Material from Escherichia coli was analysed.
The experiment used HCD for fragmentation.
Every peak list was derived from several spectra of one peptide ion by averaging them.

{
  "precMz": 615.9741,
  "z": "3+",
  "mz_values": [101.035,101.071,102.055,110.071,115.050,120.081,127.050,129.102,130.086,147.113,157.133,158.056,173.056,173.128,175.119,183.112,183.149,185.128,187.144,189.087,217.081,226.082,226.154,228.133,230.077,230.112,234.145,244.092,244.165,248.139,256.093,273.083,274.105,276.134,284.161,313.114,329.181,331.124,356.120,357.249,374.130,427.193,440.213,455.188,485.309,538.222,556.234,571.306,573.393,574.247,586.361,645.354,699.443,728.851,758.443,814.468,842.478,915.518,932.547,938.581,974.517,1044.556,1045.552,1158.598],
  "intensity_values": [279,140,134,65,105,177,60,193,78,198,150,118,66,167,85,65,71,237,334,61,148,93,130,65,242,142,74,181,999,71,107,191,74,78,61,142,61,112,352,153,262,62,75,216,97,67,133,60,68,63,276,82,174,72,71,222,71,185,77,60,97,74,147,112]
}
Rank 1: GGD[+43.9898]TVTLNETDLTQIPK
Posterior probability: 99%
Elemental formula: C77H128N20O32
Monoisotopic mass: 1844.9004 Da
Bond coverage: 11 of 16
Peaks accounted for: {"y2": 244.165, "y5": 586.361, "y7": 814.468, "y1": 147.113, "y1-H2O": 129.102, "y8": 915.518, "y6": 699.443, "y3": 357.249, "Imm-Q": 101.071, "Imm-E": 102.055, "y2-H2O": 226.154, "y10": 1158.598, "b2": 115.050, "y4": 485.309, "y1-NH3": 130.086, "y9": 1044.556, "internal-TLN": 329.181}